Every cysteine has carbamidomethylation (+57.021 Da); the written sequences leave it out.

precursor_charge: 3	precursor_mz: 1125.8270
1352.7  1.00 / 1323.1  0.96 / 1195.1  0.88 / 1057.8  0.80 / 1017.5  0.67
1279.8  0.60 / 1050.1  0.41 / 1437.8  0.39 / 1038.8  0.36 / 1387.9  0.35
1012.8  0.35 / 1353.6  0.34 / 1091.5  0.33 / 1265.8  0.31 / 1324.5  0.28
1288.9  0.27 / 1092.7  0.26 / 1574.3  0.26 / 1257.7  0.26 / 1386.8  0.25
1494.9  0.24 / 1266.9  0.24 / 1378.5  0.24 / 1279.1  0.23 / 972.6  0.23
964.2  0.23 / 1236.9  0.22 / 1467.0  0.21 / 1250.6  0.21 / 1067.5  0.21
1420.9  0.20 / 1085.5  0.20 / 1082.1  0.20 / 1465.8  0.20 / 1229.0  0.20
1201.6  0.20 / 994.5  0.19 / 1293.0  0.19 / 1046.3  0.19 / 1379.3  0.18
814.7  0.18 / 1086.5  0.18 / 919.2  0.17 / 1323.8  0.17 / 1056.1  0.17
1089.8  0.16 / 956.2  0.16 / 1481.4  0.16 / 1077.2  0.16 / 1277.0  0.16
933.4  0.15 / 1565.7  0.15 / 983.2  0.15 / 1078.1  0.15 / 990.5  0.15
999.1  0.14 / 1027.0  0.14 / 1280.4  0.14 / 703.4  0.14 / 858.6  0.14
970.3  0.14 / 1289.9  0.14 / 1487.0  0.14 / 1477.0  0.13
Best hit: VECNTQSGLICYNKDQISTM(+15.99)CYNYEIR [0.90]
Modified residues: oxidation on M20
Calculated monoisotopic mass: 3374.4676 Da
Precursor error: -2.5 ppm
From protein: VWFD domain-containing protein (MUC5ACL, A0A8V0ZTK4)
Peak identities: 1017.5 [y7], 1265.8 [y9], 1352.7 [y10], 1465.8 [y11], 919.2 [y14(2+)], 1057.8 [y16(2+)], 1250.6 [y19(2+)], 1279.1 [y20(2+)], 1323.1 [y21(2+)], 1386.8 [y22(2+)], 1574.3 [y25(2+)], 1050.1 [y25(3+)], 956.2 [b16(2+)], 1012.8 [b17(2+)], 1056.1 [b18(2+)], 972.6 [b9-NH3], 1266.9 [y9+i], 1353.6 [y10+i], 1467.0 [y11+i]

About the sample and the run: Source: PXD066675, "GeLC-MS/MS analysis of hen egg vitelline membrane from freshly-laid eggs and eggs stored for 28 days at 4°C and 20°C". The origin of the sample is Gallus gallus. Sample details: strain: Lohmann Tradition laying hens; material: egg vitelline membrane; time: 28 days storage; treatment: storage at 20 °C. The protein sample was treated with trypsin for digestion. Acquisition instrument: LTQ Orbitrap Velos. MS2 resolution: low (0.5 m/z tolerance).